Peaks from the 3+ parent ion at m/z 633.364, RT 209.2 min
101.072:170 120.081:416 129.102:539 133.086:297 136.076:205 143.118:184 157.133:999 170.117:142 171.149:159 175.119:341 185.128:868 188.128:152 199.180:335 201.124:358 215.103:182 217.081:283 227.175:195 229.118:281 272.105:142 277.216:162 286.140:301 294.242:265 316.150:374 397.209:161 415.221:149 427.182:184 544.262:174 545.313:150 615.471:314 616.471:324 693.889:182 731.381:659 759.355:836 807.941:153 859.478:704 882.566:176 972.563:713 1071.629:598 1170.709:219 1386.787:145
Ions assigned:
y1 175.119
y5 731.381
y6 859.478
y7 972.563
y8 1071.629
y9 1170.709
y11 1386.787
y11^2 693.889
y13^2 807.941
b2 185.128
a2 157.133
int. LS 201.124
int. VD 215.103
int. SE 217.081
int. DL 229.118
int. AVD 286.140
int. DLS 316.150
int. VDLS 415.221
Imm-Q 101.072
Match: LAVDLSEVVIKWELQR
Conf.: 0.99
Not ruled out: none close
Monoisotopic mass: 1897.0673 Da; Explained intensity: 58%; Cleavages seen: 9 of 15; Source protein: Transformation/transcription domain-associated protein (TRRAP, Q9Y4A5); Residues: 2005-2020; Species: Homo sapiens; Measured neutral mass: 1897.070 Da

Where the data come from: Derived from Homo sapiens. Conditions of this sample: material: peripheral blood mononuclear cells; treatment: untreated control; extract: nuclear proteins; method: Q Exactive LC-MS/MS. Enzymatic digestion was performed using trypsin. The method of fragmentation was HCD.